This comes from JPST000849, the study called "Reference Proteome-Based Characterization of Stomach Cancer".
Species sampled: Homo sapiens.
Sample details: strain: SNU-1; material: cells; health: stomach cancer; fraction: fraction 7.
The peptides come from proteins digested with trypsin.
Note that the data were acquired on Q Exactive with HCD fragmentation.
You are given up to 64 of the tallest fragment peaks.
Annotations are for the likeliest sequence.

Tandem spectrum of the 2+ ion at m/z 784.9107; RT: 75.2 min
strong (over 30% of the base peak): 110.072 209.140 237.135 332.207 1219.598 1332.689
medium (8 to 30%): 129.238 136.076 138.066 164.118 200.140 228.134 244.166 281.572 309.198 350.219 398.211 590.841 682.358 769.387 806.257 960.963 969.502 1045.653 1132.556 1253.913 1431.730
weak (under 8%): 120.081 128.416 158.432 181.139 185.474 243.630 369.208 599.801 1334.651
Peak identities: 1332.689 = y11 | 209.140 = a2 | 237.135 = b2 | 110.072 = imm H | 1219.598 = y10 | 332.207 = b3-H2O | 969.502 = y8 | 350.219 = b3 | 1431.730 = y12 | 309.198 = y2 | 1132.556 = y9 | 682.358 = y5 | 769.387 = y6 | 136.076 = imm Y | 181.139 = y1 | 120.081 = imm F
Top candidate: HVISYSLSPFEQR(+6.02) (secure, 99%)
Molecular formula: C65[13C]6H107N19O21
Explained intensity: 76%
Organism: Homo sapiens
Neutral mass: 1567.807 Da